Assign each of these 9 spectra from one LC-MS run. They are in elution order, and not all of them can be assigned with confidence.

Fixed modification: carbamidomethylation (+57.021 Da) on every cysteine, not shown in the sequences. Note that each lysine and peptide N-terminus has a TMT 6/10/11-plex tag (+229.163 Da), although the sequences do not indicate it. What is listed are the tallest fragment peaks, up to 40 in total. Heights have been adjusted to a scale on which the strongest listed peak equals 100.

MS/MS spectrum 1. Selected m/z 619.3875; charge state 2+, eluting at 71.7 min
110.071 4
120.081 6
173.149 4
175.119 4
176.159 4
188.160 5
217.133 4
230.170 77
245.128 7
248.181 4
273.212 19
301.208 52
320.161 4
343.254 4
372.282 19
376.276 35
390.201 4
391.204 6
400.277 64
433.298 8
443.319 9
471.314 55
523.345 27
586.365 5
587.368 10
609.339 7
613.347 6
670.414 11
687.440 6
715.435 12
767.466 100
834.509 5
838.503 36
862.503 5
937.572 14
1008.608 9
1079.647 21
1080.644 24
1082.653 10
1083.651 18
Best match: AVAPFFK (99%)
Peak labels:
y4 767.47
whole tag 230.17
b2 400.28
b3 471.31
b1 301.21
y5 838.50
y1 376.28
y2 523.35
a1 273.21
a2 372.28
y6 937.57
b5 715.44
y3 670.41
a3 443.32
int(PF) 245.13
a5 687.44
immonium F 120.08
b6 862.50
a6 834.51
int(PF-CO) 217.13

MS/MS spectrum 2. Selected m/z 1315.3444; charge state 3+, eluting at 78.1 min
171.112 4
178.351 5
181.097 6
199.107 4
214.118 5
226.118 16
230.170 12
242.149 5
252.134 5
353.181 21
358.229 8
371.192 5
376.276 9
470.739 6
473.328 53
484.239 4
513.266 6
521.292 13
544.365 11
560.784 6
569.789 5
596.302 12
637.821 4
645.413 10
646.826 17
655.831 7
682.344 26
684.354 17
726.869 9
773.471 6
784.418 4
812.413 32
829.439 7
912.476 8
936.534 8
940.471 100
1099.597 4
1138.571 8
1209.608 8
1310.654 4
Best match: QYYQQPTATAAAVAAAAQPQPSVAETYYQTAPK via the M+1 peak (85%)
Peak labels:
b5 940.47
y2 473.33
b4 812.41
b3 684.35
int(QP) 226.12
b2 521.29
whole tag 230.17
y3 544.37
y4 645.41
y1 376.28
a5 912.48
b1 358.23
b8 1209.61
b7 1138.57
y6 936.53
y5 773.47
int(PT-H2O) 181.10
int(PTATAA) 513.27
int(PTAT) 371.19
int(AAA) 214.12
int(AAV) 242.15
y7 1099.60
int(AV) 171.11
int(PT) 199.11
a4 784.42
b9 1310.65
int(PSVAE) 484.24

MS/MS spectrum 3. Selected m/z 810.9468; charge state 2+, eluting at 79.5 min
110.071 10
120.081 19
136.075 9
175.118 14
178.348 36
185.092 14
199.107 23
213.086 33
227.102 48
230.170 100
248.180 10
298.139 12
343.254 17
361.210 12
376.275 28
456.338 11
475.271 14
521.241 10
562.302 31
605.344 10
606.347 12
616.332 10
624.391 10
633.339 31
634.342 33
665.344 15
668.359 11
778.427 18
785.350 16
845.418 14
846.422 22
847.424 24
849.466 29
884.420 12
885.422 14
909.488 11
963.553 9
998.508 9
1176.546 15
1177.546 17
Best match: MCYTVITFK (80%)
Peak labels:
whole tag 230.17
y1 376.28
immonium F 120.08
b4 785.35
b1 361.21
b5 884.42
b2 521.24
y3 624.39
immonium Y 136.08

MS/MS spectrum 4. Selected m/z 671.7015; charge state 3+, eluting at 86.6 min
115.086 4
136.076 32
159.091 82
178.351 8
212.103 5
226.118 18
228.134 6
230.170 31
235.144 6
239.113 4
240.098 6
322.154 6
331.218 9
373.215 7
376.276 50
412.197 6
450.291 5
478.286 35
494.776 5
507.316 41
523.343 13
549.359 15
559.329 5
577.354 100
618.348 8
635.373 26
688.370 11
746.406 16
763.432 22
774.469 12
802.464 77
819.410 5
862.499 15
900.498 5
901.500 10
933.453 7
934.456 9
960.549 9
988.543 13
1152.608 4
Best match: TFVPQWYVQQMK (99%)
Peak labels:
b3 577.35
immonium W 159.09
b5 802.46
y1 376.28
y2 507.32
b2 478.29
immonium Y 136.08
whole tag 230.17
y3 635.37
y4 763.43
int(PQ) 226.12
y4-NH3 746.41
a3 549.36
y5 862.50
b6 988.54
a5 774.47
a6 960.55
b1 331.22
y3-NH3 618.35
int(VQ) 228.13
int(PQW) 412.20
a2 450.29

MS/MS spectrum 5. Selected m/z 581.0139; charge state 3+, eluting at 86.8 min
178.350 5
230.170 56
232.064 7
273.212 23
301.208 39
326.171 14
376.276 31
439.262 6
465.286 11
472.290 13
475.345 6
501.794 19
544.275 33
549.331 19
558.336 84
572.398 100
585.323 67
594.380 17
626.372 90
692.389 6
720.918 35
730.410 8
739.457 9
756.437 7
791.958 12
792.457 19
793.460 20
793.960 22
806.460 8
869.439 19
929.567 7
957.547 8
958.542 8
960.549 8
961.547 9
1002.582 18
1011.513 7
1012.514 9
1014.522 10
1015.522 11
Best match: APLDIPVPDPVK and a sodium ion in place of a proton (+21.982 Da), position not fixed by the fragments (90%)
Peak labels:
y3 572.40
b4 626.37
y8^2 558.34
whole tag 230.17
b1 301.21
y11^2 720.92
y1 376.28
a1 273.21
y7^2 501.79
y8-H2O^2 549.33
y7 1002.58
int(PLD) 326.17
b5 739.46
y5 806.46
y2 475.35

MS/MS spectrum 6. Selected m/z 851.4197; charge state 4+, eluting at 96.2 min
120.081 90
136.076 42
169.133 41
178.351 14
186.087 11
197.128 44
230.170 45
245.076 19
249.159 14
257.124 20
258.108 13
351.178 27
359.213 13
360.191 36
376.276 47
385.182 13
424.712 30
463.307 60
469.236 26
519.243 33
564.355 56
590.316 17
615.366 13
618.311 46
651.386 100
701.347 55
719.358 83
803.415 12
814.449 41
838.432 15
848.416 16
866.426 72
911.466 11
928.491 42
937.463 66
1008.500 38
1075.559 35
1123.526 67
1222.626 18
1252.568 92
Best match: ECVTFAADEPVYIAGQQAFFNYSTSK via the M+1 peak (45%); or ECVTFAADEPVYIAGQ(deam)QAFFNYSTSK (30%); or ECVTFAADEPVYIAGQQ(deam)AFFNYSTSK (25%)
Deamidation and a 13C precursor both add about 1 Da.
Peak labels under the best match:
y4 651.39
b9 1252.57
immonium F 120.08
b4 719.36
b5 866.43
b8 1123.53
b6 937.46
y2 463.31
y3 564.36
b4-H2O 701.35
y1 376.28
b3 618.31
whole tag 230.17
int(PV) 197.13
y6 928.49
immonium Y 136.08
int(PV-CO) 169.13
y5 814.45
b7 1008.50
int(PVY) 360.19
y7 1075.56
b2 519.24
int(QQ) 257.12
int(DE) 245.08
y8 1222.63
a3 590.32
b5-H2O 848.42
a5 838.43
int(AGQQ) 385.18
int(AAD) 258.11
b1 359.21
int(GQ) 186.09
y6-NH3 911.47

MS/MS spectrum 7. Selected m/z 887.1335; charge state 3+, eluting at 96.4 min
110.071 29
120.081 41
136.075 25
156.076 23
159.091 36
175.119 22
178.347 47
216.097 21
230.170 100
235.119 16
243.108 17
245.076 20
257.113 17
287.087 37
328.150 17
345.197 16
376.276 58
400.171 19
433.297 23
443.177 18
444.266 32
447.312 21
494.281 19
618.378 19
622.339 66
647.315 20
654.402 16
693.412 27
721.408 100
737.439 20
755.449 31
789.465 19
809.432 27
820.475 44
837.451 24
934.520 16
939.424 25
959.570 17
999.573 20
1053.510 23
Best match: DVPITMIYGSDTWIDTSTGK via the M+1 peak (90%)
Peak labels:
whole tag 230.17
y1 376.28
immonium W 159.09
b2 444.27
b5 755.45
immonium Y 136.08
y6 837.45
y2 433.30
b5-H2O 737.44
b7 999.57
b4 654.40
b1 345.20

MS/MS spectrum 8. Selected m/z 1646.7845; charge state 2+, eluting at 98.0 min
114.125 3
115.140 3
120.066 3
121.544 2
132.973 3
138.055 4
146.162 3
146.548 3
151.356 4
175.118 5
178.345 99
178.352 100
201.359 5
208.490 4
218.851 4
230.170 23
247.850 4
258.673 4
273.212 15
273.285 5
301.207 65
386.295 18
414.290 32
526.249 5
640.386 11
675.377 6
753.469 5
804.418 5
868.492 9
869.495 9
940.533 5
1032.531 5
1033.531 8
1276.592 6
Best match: AIPELDAYEAEGLALDDEDVEELTASQR via the M+1 peak (90%)
Peak labels:
b1 301.21
b2 414.29
whole tag 230.17
a2 386.30
a1 273.21
b4 640.39
b6+i 869.50
b6 868.49
y9+i 1033.53
y11 1276.59
y6 675.38
y1 175.12
y9 1032.53
int(PELDA) 526.25
b5 753.47
y7 804.42

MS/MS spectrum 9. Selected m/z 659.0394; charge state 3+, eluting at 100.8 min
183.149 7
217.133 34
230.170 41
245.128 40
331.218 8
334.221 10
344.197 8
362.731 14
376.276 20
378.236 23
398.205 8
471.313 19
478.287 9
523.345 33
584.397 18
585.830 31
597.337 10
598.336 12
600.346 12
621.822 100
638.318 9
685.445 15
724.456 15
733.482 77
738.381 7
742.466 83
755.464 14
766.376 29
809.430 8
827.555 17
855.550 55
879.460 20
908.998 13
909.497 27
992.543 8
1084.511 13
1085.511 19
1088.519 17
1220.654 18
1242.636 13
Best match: TFCQLILDPIFK with a sodium ion in place of a proton (+21.982 Da); the site is not settled (90%)
Peak labels:
y4 733.48
whole tag 230.17
y2 523.35
b4 766.38
b5 879.46
y1 376.28
b8 1242.64
b3 638.32
b2 478.29
b1 331.22
b6 992.54
a4 738.38

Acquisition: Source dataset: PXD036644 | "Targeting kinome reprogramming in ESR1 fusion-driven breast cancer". Species listed for the study: Homo sapiens and Mus musculus. Sample details: material: patient-derived xenograft tumor; clinical group: ER-positive breast cancer; fraction: 05. Digestion enzyme: trypsin. Precursors were fragmented using HCD; instrument: LTQ Orbitrap.